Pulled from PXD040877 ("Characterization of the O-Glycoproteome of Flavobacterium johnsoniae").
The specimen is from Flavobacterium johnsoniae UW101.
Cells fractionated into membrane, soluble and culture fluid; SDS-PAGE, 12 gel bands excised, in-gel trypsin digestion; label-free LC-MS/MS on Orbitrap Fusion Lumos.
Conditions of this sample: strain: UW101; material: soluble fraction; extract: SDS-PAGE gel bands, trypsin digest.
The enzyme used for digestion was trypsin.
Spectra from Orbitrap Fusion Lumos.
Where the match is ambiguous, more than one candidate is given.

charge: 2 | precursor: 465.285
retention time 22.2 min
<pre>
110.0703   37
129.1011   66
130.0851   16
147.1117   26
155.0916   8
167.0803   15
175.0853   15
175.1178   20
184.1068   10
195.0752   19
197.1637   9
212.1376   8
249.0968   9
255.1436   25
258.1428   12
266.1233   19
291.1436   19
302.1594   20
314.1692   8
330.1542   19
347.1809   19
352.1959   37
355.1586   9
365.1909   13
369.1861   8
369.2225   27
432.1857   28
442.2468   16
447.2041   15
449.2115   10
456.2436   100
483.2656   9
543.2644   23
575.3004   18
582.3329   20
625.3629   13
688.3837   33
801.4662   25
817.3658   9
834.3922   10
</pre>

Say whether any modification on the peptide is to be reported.
Negative.

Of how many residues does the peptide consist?
Length: 8 residues.

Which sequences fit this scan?
KLIAEVEK (prob. 99%)

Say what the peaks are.
129.1011 (y1-H2O); 688.3837 (y6); 147.1117 (y1); 801.4662 (y7); 575.3004 (y5); 130.0851 (y1-NH3); 258.1428 (y2-H2O)

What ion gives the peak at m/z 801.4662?
m/z 801.4662: y7, the last 7 residues (LIAEVEK), charge 1+.

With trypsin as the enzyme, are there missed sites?
1 left uncut: after K1.